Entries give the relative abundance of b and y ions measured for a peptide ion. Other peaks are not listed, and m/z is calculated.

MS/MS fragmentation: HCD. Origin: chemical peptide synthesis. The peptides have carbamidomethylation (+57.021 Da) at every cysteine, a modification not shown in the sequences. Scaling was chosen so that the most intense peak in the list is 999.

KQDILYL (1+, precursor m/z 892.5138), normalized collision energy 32
<pre>
257.161|300 = b_2
295.165|180 = y_2
372.188|799 = b_3
485.272|999 = b_4
598.356|859 = b_5
761.419|599 = b_6
</pre>

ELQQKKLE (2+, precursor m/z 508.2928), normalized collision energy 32
<pre>
148.060|721 = y_1
261.145|629 = y_2
371.193|314 = b_3
378.224|999 = b_6^2
389.239|759 = y_3
434.766|611 = b_7^2
443.771|647 = y_7^2
517.334|759 = y_4
645.393|518 = y_5
755.441|481 = b_6
773.452|444 = y_6
868.525|407 = b_7
</pre>

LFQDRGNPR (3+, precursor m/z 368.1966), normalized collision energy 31
<pre>
175.119|300 = y_1
272.172|140 = y_2
300.172|420 = y_5^2
357.686|420 = y_6^2
421.715|669 = y_7^2
443.236|190 = y_4
495.249|999 = y_8^2
</pre>

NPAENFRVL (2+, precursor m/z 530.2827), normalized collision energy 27
<pre>
132.102|70 = y_1
212.103|260 = b_2
231.170|60 = y_2
283.140|110 = b_3
387.271|100 = y_3
412.183|80 = b_4
415.201|60 = b_7^2
424.735|30 = y_7^2
464.735|110 = b_8^2
473.261|999 = y_8^2
526.226|20 = b_5
534.340|210 = y_4
648.383|360 = y_5
777.425|539 = y_6
829.395|20 = b_7
848.462|350 = y_7
945.515|30 = y_8
</pre>

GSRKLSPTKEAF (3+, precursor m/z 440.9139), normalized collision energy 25
<pre>
166.086|529 = y_1
237.123|118 = y_2
271.674|294 = b_5^2
315.190|470 = b_6^2
346.684|823 = y_6^2
363.716|59 = b_7^2
390.200|118 = y_7^2
414.240|59 = b_8^2
429.257|235 = b_4
478.288|176 = b_9^2
494.261|118 = y_4
542.341|176 = b_5
542.809|294 = b_10^2
578.328|999 = b_11^2
595.309|235 = y_5
629.373|353 = b_6
692.361|646 = y_6
779.393|176 = y_7
</pre>

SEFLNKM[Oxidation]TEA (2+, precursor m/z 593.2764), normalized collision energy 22
<pre>
217.082|669 = b_2
219.098|130 = y_2
320.145|120 = y_3
364.150|559 = b_3
411.705|10 = y_7^2
433.707|30 = b_7^2
467.181|30 = y_4
477.234|220 = b_4
484.231|200 = b_8^2
485.239|559 = y_8^2
548.753|999 = b_9^2
549.760|20 = y_9^2
591.277|100 = b_5
595.276|160 = y_5
709.319|609 = y_6
719.372|60 = b_6
822.403|450 = y_7
866.408|190 = b_7
967.455|390 = b_8
969.471|609 = y_8
1096.498|40 = b_9
</pre>

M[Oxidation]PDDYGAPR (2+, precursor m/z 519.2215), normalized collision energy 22
<pre>
175.119|60 = y_1
245.095|370 = b_2
272.172|999 = y_2
282.150|20 = y_5^2
343.209|190 = y_3
360.122|90 = b_3
400.230|939 = y_4
445.704|330 = y_8^2
475.149|240 = b_4
563.294|430 = y_5
638.213|150 = b_5
678.321|340 = y_6
695.234|30 = b_6
766.271|120 = b_7
793.348|589 = y_7
890.400|460 = y_8
</pre>

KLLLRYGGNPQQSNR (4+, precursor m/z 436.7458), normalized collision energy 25
<pre>
175.119|20 = y_1
242.186|10 = b_2
252.630|20 = y_4^2
289.162|40 = y_2
365.186|290 = y_6^2
371.557|160 = b_10^3
376.194|290 = y_3
414.244|30 = b_11^3
451.285|40 = b_8^2
456.930|10 = b_12^3
504.252|609 = y_4
508.306|999 = b_9^2
539.294|10 = y_14^3
556.832|50 = b_10^2
620.862|110 = b_11^2
632.311|40 = y_5
</pre>

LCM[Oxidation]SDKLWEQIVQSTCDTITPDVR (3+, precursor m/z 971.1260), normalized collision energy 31
<pre>
175.119|310 = y_1
274.122|150 = b_2
274.187|999 = y_2
486.267|539 = y_4
525.741|60 = b_8^2
587.315|430 = y_5
590.262|80 = b_9^2
623.216|80 = b_5
654.292|460 = b_10^2
700.399|160 = y_6
710.834|90 = b_11^2
751.311|70 = b_6
801.446|330 = y_7
864.395|150 = b_7
916.473|240 = y_8
931.452|70 = y_16^2
1050.475|130 = b_8
1076.504|310 = y_9
1177.552|260 = y_10
1179.517|180 = b_9
1264.584|410 = y_11
1307.576|140 = b_10
1392.642|320 = y_12
1420.660|100 = b_11
</pre>

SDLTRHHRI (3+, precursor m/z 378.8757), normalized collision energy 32
<pre>
203.066|110 = b_2
213.135|50 = y_3^2
281.664|40 = y_4^2
288.203|60 = y_2
359.715|30 = y_5^2
410.238|999 = y_6^2
425.262|160 = y_3
466.780|549 = y_7^2
524.294|390 = y_8^2
562.321|190 = y_4
573.299|30 = b_5
</pre>

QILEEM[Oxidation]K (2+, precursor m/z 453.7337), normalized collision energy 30
<pre>
147.113|150 = y_1
242.150|150 = b_2
294.148|480 = y_2
333.162|310 = y_5^2
355.234|10 = b_3
423.191|320 = y_3
552.233|799 = y_4
665.317|999 = y_5
760.355|30 = b_6
778.401|70 = y_6
</pre>